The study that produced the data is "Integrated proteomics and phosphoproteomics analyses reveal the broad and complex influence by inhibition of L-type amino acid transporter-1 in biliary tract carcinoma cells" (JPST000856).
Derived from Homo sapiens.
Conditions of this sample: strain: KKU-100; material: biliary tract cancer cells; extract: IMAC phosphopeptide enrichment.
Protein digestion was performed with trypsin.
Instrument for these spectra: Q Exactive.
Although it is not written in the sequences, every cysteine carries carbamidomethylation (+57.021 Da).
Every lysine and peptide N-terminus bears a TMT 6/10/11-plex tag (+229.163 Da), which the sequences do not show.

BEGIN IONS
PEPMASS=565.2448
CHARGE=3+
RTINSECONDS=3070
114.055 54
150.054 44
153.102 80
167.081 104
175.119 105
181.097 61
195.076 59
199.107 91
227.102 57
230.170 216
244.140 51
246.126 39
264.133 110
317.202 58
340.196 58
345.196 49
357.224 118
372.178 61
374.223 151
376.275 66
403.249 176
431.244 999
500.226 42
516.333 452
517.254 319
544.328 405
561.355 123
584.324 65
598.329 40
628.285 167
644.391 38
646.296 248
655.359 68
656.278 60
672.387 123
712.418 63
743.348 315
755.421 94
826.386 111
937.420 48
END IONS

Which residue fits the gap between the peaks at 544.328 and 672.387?
Between the peaks lies a gap of 128.059, matching glutamine (Q), for which the residue mass is 128.059.

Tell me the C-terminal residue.
R (arginine).

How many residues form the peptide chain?
Its length is 12 residues.

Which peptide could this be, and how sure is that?
SGGLQT(ph)PECLS(ph)R
Confidence: very high

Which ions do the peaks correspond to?
y1 = 175.12; int PE-CO = 199.11; int PE = 227.10; tag ion = 230.17; y2-H3PO4 = 244.14; b1 = 317.20; y3-H3PO4 = 357.22; y6-H3PO4²⁺ = 372.18; b2 = 374.22; a3 = 403.25; b3 = 431.24; a4 = 516.33; y4-H3PO4 = 517.25; b4 = 544.33; a5 = 644.39; y5-H3PO4 = 646.30; b5-NH3 = 655.36; b5 = 672.39; y6-H3PO4 = 743.35; b6-H3PO4 = 755.42

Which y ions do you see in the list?
y1.